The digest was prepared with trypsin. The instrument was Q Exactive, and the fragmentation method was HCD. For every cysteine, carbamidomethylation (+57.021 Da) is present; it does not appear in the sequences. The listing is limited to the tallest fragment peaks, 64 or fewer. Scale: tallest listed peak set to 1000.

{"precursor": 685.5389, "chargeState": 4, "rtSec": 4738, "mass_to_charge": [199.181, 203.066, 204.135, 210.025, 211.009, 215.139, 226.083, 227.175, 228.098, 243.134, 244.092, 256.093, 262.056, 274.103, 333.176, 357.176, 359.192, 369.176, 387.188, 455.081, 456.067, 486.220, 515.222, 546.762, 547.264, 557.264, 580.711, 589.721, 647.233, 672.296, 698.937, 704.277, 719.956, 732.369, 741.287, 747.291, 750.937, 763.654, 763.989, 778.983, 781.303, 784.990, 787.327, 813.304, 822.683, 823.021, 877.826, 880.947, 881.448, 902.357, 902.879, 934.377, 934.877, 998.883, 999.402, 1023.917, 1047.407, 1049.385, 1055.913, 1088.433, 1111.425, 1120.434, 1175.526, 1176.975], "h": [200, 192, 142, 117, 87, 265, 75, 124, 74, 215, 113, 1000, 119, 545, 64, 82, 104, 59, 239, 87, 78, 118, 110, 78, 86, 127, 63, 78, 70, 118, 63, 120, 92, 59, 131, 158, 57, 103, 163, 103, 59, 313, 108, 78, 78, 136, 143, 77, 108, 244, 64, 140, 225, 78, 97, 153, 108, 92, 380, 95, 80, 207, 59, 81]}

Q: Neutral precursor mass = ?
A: That works out to 2738.126 Da: (m/z − 1.00728) × 4.

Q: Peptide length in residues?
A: 24 residues.

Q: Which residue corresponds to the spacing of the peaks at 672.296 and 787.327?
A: The gap equals 115.031 and corresponds to aspartate (D), which has a residue mass of 115.027.

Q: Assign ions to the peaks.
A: y2 (204.135); y3 (333.176); y5 (557.264); y6 (672.296); y7 (787.327); y8 (902.357); y9 (1049.385); y10++ (589.721); y11++ (647.233); y14++ (813.304); y15++ (877.826); y16++ (934.377); y17++ (998.883); y18++ (1055.913); y18+++ (704.277); y19++ (1120.434); y19+++ (747.291); y20++ (1176.975); y20+++ (784.990); y21+++ (822.683); b2 (203.066); b3 (274.103); b4 (387.188); y10-H2O++ (580.711); y14-CH4SO++ (781.303); y18-CH4SO++ (1023.917); y18-NH3++ (1047.407); y19-CH4SO++ (1088.433); y19-H2O++ (1111.425); b3-H2O (256.093); b4-H2O (369.176); a4 (359.192); internal-IL-CO (199.181); internal-LE-CO (215.139); internal-EN-H2O (226.083); internal-IL (227.175); internal-LE (243.134); internal-EN (244.092); internal-LEN (357.176); internal-LENE (486.220); y21+++ 13C (823.021); y16++ 13C (934.877)

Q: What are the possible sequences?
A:
1. DSAILENELEKGM[Oxidation]DEM[Oxidation]DDDSHEGK (very strong, 99%)

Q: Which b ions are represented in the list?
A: b2, b3 and b4.

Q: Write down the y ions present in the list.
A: y2, y3, y5, y6, y7, y8, y9, y10, y11, y14, y15, y16, y17, y18, y19, y20 and y21.